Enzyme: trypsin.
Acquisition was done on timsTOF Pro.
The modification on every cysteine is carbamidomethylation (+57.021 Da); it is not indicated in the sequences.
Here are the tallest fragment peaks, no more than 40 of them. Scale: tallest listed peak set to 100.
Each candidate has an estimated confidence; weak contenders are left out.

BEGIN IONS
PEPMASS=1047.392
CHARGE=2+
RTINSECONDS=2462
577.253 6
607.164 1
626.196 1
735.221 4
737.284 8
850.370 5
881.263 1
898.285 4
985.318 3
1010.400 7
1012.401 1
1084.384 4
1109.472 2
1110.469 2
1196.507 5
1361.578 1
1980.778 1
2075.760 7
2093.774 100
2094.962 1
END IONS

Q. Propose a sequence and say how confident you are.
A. NCDGCQYSVCLCGEESR
Confidence: confident

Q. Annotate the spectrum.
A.
2093.77: prec
737.28: y6
1010.40: y8
577.25: y5
1196.51: y10
850.37: y7
735.22: b6
1084.38: b9
898.29: b7
985.32: b8
1110.47: y9 13C
1109.47: y9
607.16: b5
881.26: b7-NH3

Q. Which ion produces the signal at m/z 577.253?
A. The ion observed at m/z 577.253 is y5. It represents the last 5 residues (GEESR), charge 1+.

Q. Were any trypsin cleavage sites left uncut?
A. No missed sites.